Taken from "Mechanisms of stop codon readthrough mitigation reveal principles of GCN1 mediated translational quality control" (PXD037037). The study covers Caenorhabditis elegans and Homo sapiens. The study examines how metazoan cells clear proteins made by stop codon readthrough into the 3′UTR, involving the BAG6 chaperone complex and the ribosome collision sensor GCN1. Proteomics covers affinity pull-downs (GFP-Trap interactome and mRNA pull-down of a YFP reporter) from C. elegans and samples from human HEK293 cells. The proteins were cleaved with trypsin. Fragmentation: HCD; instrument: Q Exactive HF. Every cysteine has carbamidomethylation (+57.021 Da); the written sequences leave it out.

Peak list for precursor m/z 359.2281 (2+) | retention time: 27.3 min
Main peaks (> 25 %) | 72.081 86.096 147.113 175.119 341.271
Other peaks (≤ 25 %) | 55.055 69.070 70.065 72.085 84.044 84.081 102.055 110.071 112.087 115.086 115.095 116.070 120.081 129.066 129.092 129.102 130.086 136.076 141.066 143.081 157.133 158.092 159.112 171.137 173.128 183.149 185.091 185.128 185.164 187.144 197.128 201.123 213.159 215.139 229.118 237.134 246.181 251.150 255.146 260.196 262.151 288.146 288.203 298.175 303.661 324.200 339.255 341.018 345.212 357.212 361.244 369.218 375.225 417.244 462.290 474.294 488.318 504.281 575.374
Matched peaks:
- y1 +K, 147.113
- y2 +L, 260.196
- y3 +T, 361.244
- y4 +T, 462.290
- y5 +I, 575.374
- b2 +AA, 143.081
- b4 +IT, 357.212
- y1-H2O, 129.102
- y1-NH3, 130.086
- a2, 115.086
- immonium K-NH3, 84.081
- immonium L/I, 86.096
Sequences that fit:
  AAITTLK (prob. 0.95)
Modifications: none; Intensity explained: 37%; Bonds covered: 5 of 6; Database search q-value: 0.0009; Species: Homo sapiens; Observed mass: 716.442 Da